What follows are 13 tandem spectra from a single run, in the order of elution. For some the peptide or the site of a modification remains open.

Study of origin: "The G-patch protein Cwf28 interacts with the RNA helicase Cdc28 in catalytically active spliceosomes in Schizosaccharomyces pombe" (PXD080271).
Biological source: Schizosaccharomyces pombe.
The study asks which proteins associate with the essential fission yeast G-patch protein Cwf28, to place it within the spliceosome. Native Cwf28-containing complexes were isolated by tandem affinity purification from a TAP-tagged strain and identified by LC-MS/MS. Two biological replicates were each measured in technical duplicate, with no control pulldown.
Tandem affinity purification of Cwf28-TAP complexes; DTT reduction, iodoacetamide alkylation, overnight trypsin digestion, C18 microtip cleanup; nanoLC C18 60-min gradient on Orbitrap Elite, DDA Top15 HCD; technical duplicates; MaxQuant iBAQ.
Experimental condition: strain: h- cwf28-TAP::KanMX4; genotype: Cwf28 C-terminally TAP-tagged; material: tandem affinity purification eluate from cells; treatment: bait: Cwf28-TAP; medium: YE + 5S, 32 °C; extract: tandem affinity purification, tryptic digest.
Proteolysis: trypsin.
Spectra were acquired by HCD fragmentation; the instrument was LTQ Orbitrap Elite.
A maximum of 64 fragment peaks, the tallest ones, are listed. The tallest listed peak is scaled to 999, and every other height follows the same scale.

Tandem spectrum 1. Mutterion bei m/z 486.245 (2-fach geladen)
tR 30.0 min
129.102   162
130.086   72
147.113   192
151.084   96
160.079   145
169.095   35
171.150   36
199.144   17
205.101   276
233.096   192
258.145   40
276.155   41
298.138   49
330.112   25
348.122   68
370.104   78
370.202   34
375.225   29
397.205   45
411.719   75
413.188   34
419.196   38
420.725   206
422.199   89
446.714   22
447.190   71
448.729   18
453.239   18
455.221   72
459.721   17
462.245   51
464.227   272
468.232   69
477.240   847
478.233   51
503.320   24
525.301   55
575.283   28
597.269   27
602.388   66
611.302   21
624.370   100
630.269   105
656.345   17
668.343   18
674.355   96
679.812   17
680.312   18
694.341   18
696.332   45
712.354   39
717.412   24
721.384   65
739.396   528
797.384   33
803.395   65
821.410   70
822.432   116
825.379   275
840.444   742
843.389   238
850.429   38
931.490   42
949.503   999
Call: MTDVKVEK with a sodium ion in place of a proton (+21.982 Da) (unlocalised)
Chance of being right: 90%
Protein match: Pre-mRNA-splicing factor ATP-dependent RNA helicase-like protein cdc28 (cdc28, Q10752); Residues: 402-409; Observed mass: 970.475 Da
Peak labels: {"129.102": "y1-18", "130.086": "y1-17", "147.113": "y1", "205.101": "a2", "233.096": "b2", "298.138": "y2", "330.112": "b3-18", "348.122": "b3", "370.202": "y6(2+)", "397.205": "y3", "411.719": "y7-18(2+)", "419.196": "a4", "420.725": "y7(2+)", "447.190": "b4", "477.240": "precursor-18(2+)", "525.301": "y4", "575.283": "b5", "624.370": "y5", "656.345": "b6-18", "674.355": "b6", "721.384": "y6-18", "739.396": "y6", "797.384": "a7", "822.432": "y7-18", "825.379": "b7", "840.444": "y7"}

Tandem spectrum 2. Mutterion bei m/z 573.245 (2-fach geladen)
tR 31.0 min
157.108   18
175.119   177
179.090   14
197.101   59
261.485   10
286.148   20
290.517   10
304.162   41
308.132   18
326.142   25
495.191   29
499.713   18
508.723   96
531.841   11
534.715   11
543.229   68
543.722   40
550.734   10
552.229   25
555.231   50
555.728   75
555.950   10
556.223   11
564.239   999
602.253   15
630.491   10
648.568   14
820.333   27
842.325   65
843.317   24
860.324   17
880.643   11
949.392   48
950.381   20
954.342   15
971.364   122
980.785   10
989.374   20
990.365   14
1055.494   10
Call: EREEFEER plus a sodium ion in place of a proton (+21.982 Da), site not determined
Chance of being right: 90%
Protein match: Pre-mRNA-splicing factor ATP-dependent RNA helicase-like protein cdc28 (cdc28, Q10752); Residues: 183-190; Observed mass: 1144.475 Da
Peak labels: {"157.108": "y1-18", "175.119": "y1", "286.148": "b2", "304.162": "y2", "499.713": "y7-18(2+)", "508.723": "y7(2+)", "564.239": "precursor-18(2+)", "602.253": "y4", "842.325": "b6", "843.317": "y6-17", "860.324": "y6", "954.342": "b7-17", "971.364": "b7"}

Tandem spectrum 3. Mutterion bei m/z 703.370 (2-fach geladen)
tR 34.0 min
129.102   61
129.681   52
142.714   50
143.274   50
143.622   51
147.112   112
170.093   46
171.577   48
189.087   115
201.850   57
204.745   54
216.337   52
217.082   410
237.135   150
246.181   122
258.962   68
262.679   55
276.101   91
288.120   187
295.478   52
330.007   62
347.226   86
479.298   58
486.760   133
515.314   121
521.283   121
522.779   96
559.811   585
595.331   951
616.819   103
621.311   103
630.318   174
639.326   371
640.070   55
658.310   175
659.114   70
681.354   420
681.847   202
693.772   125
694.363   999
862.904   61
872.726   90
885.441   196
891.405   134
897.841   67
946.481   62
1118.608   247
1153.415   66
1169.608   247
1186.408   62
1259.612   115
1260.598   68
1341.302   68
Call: SEAPLNEKPATVK with a sodium ion in place of a proton (+21.982 Da) (unlocalised)
Chance of being right: 90%
Protein match: Small ribosomal subunit protein uS19B (rps1502, Q9UTQ6); Residues: 74-86; Observed mass: 1404.725 Da
Peak labels: {"129.102": "y1-18", "147.112": "y1", "189.087": "a2", "217.082": "b2", "246.181": "y2", "288.120": "b3", "347.226": "y3", "515.314": "y5", "559.811": "y10(2+)", "595.331": "y11(2+)", "621.311": "b12-18(2+)", "630.318": "b12(2+)", "694.363": "precursor-18(2+)", "891.405": "b8", "1118.608": "y10", "1259.612": "b12"}

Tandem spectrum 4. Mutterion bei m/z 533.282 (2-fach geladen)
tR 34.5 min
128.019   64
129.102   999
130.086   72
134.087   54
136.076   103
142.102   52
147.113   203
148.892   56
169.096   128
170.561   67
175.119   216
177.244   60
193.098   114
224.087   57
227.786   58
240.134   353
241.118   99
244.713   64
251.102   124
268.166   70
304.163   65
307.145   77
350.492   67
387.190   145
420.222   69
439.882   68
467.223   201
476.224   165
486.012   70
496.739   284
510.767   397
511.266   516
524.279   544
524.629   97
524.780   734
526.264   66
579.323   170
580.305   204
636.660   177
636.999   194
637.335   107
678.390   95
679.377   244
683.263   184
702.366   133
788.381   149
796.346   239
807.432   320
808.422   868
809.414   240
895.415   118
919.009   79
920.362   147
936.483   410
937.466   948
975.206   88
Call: KEEVLYQ(+0.98)R
Chance of being right: 99%
Formula: C47H76N12O16; Matched intensity: 34%; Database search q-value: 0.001; Protein match: Pre-mRNA-splicing factor ATP-dependent RNA helicase-like protein cdc28 (cdc28, Q10752); Residues: 320-327; Observed mass: 1064.549 Da; Residues whose order the peaks leave open: none
Peak labels: {"136.076": "imm(Y)", "175.119": "y1", "240.134": "b2-18", "241.118": "b2-17", "304.163": "y2", "387.190": "b3", "467.223": "y3", "524.279": "precursor-18(2+)", "580.305": "y4", "679.377": "y5", "808.422": "y6", "937.466": "y7"}

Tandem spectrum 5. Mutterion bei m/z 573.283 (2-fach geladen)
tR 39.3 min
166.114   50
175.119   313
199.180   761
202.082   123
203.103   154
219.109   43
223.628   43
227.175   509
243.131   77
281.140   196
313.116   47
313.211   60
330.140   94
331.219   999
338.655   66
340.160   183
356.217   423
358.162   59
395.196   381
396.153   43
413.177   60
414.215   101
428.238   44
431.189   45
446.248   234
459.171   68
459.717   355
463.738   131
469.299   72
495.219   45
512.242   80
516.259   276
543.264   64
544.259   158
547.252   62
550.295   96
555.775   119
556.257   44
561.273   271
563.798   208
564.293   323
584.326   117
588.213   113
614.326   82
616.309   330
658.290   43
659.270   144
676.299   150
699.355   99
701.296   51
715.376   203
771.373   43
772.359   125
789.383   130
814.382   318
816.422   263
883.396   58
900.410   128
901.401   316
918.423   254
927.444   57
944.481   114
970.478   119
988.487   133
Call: SNQTVYIHPS
Chance of being right: 99%
Formula: C50H76N14O17; Matched intensity: 19%; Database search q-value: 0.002; Protein match: Pre-mRNA-splicing factor ATP-dependent RNA helicase-like protein cdc28 (cdc28, Q10752); Residues: 986-995; Observed mass: 1144.551 Da; Termini: one end was not made by the enzyme; Residues whose order the peaks leave open: S1-N2, Y6-I7, P9-S10
Peak labels: {"202.082": "b2", "203.103": "y2", "313.116": "b3-17", "330.140": "b3", "340.160": "y3", "413.177": "b4-18", "431.189": "b4", "463.738": "y8-18(2+)", "512.242": "b5-18", "616.309": "y5", "676.299": "b6-17", "715.376": "y6", "789.383": "b7-17", "816.422": "y7", "944.481": "y8"}

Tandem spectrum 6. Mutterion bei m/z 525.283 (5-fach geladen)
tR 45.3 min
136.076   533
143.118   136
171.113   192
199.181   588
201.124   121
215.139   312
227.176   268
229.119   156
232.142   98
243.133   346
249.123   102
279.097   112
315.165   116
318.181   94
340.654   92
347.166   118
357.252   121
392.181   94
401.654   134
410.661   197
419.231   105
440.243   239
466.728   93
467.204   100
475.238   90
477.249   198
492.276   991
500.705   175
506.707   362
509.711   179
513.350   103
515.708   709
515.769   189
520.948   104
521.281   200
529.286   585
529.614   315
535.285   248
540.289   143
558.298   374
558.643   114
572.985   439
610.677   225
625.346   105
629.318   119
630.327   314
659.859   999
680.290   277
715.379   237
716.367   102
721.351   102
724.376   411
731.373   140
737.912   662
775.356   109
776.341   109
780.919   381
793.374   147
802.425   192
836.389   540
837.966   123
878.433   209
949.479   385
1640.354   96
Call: RLNSSYDLLIEPQSHETPGKPLK
Chance of being right: 90%
Formula: C116H188N32O37; Matched intensity: 32%; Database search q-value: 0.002; Protein match: Pre-mRNA-splicing factor ATP-dependent RNA helicase-like protein cdc28 (cdc28, Q10752); Residues: 92-114; Observed mass: 2621.379 Da; Termini: one end was not made by the enzyme; Residues whose order the peaks leave open: R1-S5, P12-K20, P21-K23
Peak labels: {"136.076": "imm(Y)", "315.165": "int LNS", "357.252": "y3", "392.181": "int YDL", "440.243": "y12(3+)", "466.728": "b8-17(2+)", "475.238": "b8(2+)", "520.948": "y14(3+)", "540.289": "b5-18", "558.298": "b5", "558.643": "y15(3+)", "659.859": "y12(2+)", "715.379": "y13-18(2+)", "721.351": "b6", "724.376": "y13(2+)", "780.919": "y14(2+)", "836.389": "b7", "949.479": "b8"}

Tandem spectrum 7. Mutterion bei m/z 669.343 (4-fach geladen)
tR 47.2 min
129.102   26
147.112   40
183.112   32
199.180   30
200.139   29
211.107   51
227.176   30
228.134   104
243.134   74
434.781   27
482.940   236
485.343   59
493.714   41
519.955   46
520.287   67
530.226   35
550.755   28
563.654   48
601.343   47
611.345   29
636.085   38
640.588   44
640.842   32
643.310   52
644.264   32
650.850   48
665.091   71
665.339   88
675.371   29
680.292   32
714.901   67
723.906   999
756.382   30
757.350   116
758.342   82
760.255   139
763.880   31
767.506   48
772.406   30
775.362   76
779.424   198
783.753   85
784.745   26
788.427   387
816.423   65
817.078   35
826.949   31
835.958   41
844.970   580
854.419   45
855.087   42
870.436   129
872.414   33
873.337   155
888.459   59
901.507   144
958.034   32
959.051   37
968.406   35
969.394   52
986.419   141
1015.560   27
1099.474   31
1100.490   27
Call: LNS(+79.97)SYDLLIEPQSHETPGKPLKK
Chance of being right: 35%
Other possibilities: LNSSY(+79.97)DLLIEPQSHETPGKPLKK (confidence 35%); LNSS(+79.97)YDLLIEPQSHETPGKPLKK (confidence 25%)
The site of the modification is ambiguous.
Protein match: Pre-mRNA-splicing factor ATP-dependent RNA helicase-like protein cdc28 (cdc28, Q10752); Residues: 93-115; Observed mass: 2673.343 Da
Peak labels for the leading candidate: {"129.102": "y1-18", "147.112": "y1", "199.180": "int LL-28", "200.139": "a2", "211.107": "b2-17", "227.176": "int LL", "228.134": "b2", "243.134": "int IE", "434.781": "y8(2+)", "482.940": "y13(3+)", "485.343": "y4", "563.654": "y15(3+)", "601.343": "y16(3+)", "611.345": "y11(2+)", "665.091": "precursor-17(4+)", "665.339": "precursor-17(4+) M+1", "675.371": "y12(2+)", "714.901": "y13-18(2+)", "723.906": "y13(2+)", "760.255": "b6", "767.506": "y7", "775.362": "b7-98", "779.424": "y14-18(2+)", "788.427": "y14(2+)", "816.423": "y21(3+)", "835.958": "y15-18(2+)", "844.970": "y15(2+)", "854.419": "y22(3+)", "873.337": "b7", "888.459": "b8-98", "901.507": "y16(2+)", "968.406": "b8-18", "969.394": "b8-17", "986.419": "b8", "1015.560": "y18(2+)"}

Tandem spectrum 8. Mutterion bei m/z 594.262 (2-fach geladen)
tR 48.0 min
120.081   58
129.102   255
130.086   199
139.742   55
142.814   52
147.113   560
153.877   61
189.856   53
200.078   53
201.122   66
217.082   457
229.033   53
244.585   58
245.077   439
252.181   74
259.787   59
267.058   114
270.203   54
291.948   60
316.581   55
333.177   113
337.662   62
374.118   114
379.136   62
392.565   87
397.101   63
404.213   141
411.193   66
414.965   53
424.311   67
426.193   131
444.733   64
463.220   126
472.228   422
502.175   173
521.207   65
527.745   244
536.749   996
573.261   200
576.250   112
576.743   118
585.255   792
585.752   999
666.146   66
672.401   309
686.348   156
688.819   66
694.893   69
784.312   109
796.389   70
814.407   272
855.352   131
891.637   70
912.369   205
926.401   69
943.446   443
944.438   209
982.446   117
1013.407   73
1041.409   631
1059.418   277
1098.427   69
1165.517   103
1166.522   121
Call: no peptide assigned
Observed mass: 1186.509 Da

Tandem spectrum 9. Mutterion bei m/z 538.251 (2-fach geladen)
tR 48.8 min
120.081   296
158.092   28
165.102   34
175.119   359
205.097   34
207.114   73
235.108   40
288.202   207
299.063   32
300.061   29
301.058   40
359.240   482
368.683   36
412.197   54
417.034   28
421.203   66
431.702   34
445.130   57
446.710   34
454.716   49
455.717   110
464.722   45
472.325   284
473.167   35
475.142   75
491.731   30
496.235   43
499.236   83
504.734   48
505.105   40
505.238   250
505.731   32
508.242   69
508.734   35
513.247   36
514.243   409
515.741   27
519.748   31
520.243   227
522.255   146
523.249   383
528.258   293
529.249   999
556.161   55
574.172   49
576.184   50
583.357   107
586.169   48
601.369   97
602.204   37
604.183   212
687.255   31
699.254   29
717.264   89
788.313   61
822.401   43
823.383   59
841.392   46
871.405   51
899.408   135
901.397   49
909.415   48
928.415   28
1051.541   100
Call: FSSEELALR plus an aluminium ion in place of three protons (+23.958 Da), site not determined
Chance of being right: 90%
Protein match: Pre-mRNA-splicing factor ATP-dependent RNA helicase-like protein cdc28 (cdc28, Q10752); Residues: 211-219; Observed mass: 1074.487 Da
Peak labels: {"120.081": "imm(F)", "158.092": "y1-17", "175.119": "y1", "207.114": "a2", "235.108": "b2", "288.202": "y2", "359.240": "y3", "368.683": "y6-18(2+)", "412.197": "y7-18(2+)", "421.203": "y7(2+)", "455.717": "y8-18(2+)", "464.722": "y8(2+)", "472.325": "y4", "475.142": "b4", "529.249": "precursor-18(2+)", "576.184": "a5", "583.357": "y5-18", "586.169": "b5-18", "601.369": "y5", "604.183": "b5", "699.254": "b6-18", "717.264": "b6", "788.313": "b7", "823.383": "y7-18", "841.392": "y7", "901.397": "b8", "928.415": "y8"}

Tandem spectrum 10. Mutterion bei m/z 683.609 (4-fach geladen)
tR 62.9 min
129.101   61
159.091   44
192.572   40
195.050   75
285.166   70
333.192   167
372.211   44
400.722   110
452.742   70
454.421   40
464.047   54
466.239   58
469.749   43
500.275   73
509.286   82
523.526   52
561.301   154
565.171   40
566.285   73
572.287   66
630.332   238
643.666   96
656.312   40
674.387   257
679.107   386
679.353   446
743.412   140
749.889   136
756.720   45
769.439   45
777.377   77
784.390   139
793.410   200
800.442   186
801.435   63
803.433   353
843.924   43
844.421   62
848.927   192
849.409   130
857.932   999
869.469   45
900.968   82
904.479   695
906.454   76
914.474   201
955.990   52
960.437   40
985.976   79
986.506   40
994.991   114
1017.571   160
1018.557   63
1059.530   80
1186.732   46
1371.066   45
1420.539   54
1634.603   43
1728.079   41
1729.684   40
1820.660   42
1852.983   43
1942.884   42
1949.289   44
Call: QRPTFLGMGAKPVDSELTELDIWK
Chance of being right: 99%
Formula: C123H195N31O37S; Matched intensity: 79%; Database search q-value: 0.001; Protein match: Pre-mRNA-splicing factor cwf28 (cwf28, O43031); Residues: 220-243; Observed mass: 2730.407 Da; Termini: one end was not made by the enzyme; Residues whose order the peaks leave open: Q1-R2, P3-F5, G9-A10, K11-D14, D21-I22, W23-K24
Peak labels: {"129.101": "y1-18", "159.091": "imm(W)", "285.166": "b2", "333.192": "y2", "372.211": "b6(2+)", "400.722": "b7(2+)", "452.742": "y7(2+)", "466.239": "b8(2+)", "500.275": "b14(3+)", "509.286": "y8(2+)", "561.301": "y4", "572.287": "b16(3+)", "630.332": "b5", "643.666": "b18(3+)", "674.387": "y5", "679.107": "precursor-18(4+)", "679.353": "precursor-17(4+)", "743.412": "b6", "749.889": "b14(2+)", "793.410": "b15(2+)", "800.442": "b7", "803.433": "y6", "848.927": "b16-18(2+)", "849.409": "b16-17(2+)", "857.932": "b16(2+)", "900.968": "y16(2+)", "904.479": "y7", "914.474": "b17(2+)", "955.990": "b18-18(2+)", "986.506": "y18-17(2+)", "994.991": "y18(2+)", "1017.571": "y8", "1059.530": "b10"}

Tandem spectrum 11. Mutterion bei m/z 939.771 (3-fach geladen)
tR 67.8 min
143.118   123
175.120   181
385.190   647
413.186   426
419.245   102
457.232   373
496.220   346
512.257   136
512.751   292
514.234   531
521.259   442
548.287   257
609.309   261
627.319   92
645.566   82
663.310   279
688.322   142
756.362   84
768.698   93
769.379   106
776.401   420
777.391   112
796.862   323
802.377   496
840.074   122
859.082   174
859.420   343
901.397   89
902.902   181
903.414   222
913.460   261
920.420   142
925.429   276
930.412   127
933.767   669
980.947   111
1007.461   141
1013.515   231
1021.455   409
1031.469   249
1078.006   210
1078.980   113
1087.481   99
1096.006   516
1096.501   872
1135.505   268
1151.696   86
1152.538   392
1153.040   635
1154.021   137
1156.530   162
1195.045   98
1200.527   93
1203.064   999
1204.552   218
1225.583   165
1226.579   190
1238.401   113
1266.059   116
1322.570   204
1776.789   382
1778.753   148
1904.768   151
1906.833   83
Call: C(+39.99)VGITIETRPDYC(+57.02)LDQHLDEMLR
Chance of being right: 70%
Other possibilities: another sequence or form (confidence 30%)
Observed mass: 2816.291 Da
Peak labels: {"175.120": "y1", "385.190": "a4", "413.186": "b4", "419.245": "y3", "457.232": "y7(2+)", "496.220": "b5-18", "512.257": "y8-18(2+)", "512.751": "y8-17(2+)", "514.234": "b5", "521.259": "y8(2+)", "548.287": "y4", "609.309": "b6-18", "627.319": "b6", "663.310": "y5", "756.362": "b7", "776.401": "y6", "796.862": "y12(2+)", "840.074": "y20(3+)", "859.082": "y21(3+)", "859.420": "y21(3+) M+1", "902.902": "y14(2+)", "913.460": "y7", "933.767": "precursor-18(3+)", "980.947": "y15(2+)", "1013.515": "b9", "1021.455": "b17(2+)", "1031.469": "y16(2+)", "1078.006": "b18(2+)", "1087.481": "y17-17(2+)", "1096.006": "y17(2+)", "1096.501": "y17(2+) M+1", "1135.505": "b19(2+)", "1152.538": "y18(2+)", "1153.040": "y18(2+) M+1", "1156.530": "y9", "1203.064": "y19(2+)", "1225.583": "b11", "1226.579": "b11 M+1", "1776.789": "b15"}

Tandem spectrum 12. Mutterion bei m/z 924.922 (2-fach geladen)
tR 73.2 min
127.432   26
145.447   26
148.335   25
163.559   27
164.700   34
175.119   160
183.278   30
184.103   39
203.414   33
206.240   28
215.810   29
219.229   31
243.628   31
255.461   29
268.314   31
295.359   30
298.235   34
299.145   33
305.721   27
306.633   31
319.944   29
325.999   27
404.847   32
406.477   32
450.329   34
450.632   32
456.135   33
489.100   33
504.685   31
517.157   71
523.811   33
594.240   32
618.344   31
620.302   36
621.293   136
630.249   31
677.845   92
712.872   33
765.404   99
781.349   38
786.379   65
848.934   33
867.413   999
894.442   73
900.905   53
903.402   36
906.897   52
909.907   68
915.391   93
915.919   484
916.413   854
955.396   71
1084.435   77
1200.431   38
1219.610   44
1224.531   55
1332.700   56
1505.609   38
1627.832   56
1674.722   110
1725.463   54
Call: none found
Observed mass: 1847.829 Da

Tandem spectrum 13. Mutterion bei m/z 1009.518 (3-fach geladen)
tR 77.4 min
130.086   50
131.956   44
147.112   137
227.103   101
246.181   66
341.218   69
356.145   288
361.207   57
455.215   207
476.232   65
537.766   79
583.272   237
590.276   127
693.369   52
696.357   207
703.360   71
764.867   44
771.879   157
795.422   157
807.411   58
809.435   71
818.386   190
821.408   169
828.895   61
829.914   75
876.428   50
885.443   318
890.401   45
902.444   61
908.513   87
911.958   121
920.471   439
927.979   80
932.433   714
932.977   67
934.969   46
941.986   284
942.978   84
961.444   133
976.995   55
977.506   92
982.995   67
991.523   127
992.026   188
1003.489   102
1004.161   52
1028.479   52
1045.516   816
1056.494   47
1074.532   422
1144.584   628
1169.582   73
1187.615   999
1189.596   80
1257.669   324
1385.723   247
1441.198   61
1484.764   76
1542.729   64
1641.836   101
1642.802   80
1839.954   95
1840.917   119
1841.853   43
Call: IATN(+0.98)KESTDILPEEVQLVLNDLNDDVK
Chance of being right: 85%
Other possibilities: another sequence or form (confidence 15%)
Formula: C130H216N32O50; Matched intensity: 83%; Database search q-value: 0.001; Protein match: Pre-mRNA-splicing factor cwf28 (cwf28, O43031); Residues: 125-151; Observed mass: 3025.532 Da; Residues whose order the peaks leave open: I1-D9, P12-E13
Peak labels: {"130.086": "y1-17", "147.112": "y1", "227.103": "int PE", "246.181": "y2", "341.218": "int VQL", "356.145": "int PEE", "361.207": "y3", "455.215": "int PEEV", "476.232": "y4", "537.766": "b10(2+)", "583.272": "int PEEVQ", "590.276": "y5", "693.369": "y12(2+)", "696.357": "int PEEVQL", "703.360": "y6", "771.879": "b14(2+)", "807.411": "y14(2+)", "818.386": "y7", "821.408": "b15(2+)", "876.428": "b16-18(2+)", "885.443": "b16(2+)", "911.958": "y16-17(2+)", "920.471": "y16(2+)", "932.433": "y8", "932.977": "b17-18(2+)", "941.986": "b17(2+)", "961.444": "b9", "982.995": "b18-17(2+)", "991.523": "b18(2+)", "992.026": "b18(2+) M+1", "1028.479": "y9-17", "1045.516": "y9", "1074.532": "b10", "1144.584": "y10", "1187.615": "b11", "1257.669": "y11", "1385.723": "y12", "1641.836": "b15", "1839.954": "y16"}